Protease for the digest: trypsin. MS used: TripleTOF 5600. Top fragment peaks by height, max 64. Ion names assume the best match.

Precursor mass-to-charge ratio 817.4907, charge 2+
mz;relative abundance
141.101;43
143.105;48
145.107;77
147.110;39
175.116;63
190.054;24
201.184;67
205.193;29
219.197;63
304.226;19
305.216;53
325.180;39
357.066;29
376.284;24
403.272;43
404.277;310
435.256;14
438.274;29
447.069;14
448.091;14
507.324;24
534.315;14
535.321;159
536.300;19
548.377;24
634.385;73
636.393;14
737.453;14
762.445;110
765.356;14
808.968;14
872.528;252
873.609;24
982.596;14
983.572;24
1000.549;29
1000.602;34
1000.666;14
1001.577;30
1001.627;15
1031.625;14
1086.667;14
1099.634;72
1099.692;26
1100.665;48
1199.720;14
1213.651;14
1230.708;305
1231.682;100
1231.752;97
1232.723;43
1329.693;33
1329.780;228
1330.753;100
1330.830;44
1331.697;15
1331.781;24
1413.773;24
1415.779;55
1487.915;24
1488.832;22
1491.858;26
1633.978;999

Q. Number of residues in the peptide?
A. It contains 11 residues.

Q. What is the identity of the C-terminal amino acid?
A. Arginine [R].

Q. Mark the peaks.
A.
ion	m/z
y1	175.116
y7	872.528
y8	1000.602
y10	1230.708
b1	404.277
b2	535.321
b3	634.385
b4	762.445
b8	1199.720
y8-NH3	983.572
y10-NH3	1213.651
a1	376.284
a2	507.324
precursor-NH3(2+)	808.968
precursor	1633.978

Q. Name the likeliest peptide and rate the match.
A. [+304.2054]-VMVQPINLIFR (0.99)

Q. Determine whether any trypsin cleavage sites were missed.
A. No site was missed.